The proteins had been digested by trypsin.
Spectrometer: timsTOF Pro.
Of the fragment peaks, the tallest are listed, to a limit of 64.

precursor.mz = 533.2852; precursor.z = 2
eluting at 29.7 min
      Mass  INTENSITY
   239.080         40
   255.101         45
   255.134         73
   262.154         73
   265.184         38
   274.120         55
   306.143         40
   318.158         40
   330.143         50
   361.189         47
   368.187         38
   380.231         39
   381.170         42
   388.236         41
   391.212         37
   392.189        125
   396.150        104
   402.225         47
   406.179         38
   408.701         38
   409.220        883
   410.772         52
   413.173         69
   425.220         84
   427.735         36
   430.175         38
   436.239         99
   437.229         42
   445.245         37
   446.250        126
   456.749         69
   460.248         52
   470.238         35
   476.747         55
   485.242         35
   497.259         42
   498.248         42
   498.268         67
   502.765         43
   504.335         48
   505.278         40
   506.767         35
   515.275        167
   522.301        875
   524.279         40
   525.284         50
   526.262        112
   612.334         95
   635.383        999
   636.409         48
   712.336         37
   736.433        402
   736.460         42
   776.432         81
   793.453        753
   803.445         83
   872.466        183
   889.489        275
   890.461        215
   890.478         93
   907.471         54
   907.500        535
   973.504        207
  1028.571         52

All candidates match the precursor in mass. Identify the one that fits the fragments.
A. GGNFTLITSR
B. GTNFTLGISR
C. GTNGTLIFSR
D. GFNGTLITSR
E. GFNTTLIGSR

C
Matched b and y ion counts: 1 for A, 3 for B, 8 for C, 1 for D and 1 for E.

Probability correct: 0.99
Peak identities:
- y2, 262.154
- b4, 330.143
- y3-H2O, 391.212
- y3-NH3, 392.189
- y3, 409.220
- b5-H2O, 413.173
- y8-H2O^2, 445.245
- y4-NH3, 505.278
- y4, 522.301
- parent-H2O^2, 524.279
- b6-H2O, 526.262
- y5, 635.383
- y6, 736.433
- y7-NH3, 776.432
- y7, 793.453
- y8-H2O, 889.489
- y8-NH3, 890.478
- y8, 907.500